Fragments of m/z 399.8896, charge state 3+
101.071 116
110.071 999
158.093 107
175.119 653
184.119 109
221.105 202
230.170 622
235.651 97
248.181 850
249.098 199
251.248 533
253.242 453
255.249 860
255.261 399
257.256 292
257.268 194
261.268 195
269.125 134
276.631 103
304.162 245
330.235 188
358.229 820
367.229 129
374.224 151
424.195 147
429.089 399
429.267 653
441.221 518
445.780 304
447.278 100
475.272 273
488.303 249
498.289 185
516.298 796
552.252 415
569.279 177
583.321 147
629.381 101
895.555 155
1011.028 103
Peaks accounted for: y1+ +R 175.119 | y2+ +E 304.162 | y3+ +H 441.221 | y4+ +Q 569.279 | b1+ +[TMT6plex]-Q 358.229 | b2+ +A 429.267 | b3+ +S 516.298 | b4+ +L 629.381 | y1-NH3+ 158.093 | y3-NH3+ 424.195 | y4-NH3+ 552.252 | y4-NH3++ 276.631 | b3-H2O+ 498.289 | a1+ 330.235 | a3+ 488.303 | imm Q 101.071 | imm H 110.071 | whole tag 230.170
Possible peptides:
- [TMT6plex]-QASLQHER	confident, 99%
Modified residues: a TMT 6/10/11-plex tag on the N-terminus; Molecular formula: C47[13C]4H85N16[15N]O16; Calculated mass: 1196.6465 Da; Protein: Aspartate dehydrogenase domain-containing protein (A0A3Q2CI61); Position in protein: 113-120; Species: Cyprinodon variegatus

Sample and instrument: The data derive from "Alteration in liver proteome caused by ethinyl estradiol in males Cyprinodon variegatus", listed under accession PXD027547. The sample originates from Cyprinodon variegatus. Sample conditions: run type: fraction series; material: liver; sex: male; TMT mix: 5 ethinyl estradiol 100 ng/L pools and 5 solvent control (DMSO) pools; time: 7 days exposure. Digestion was done with trypsin. The instrument in this experiment was LTQ Orbitrap Elite.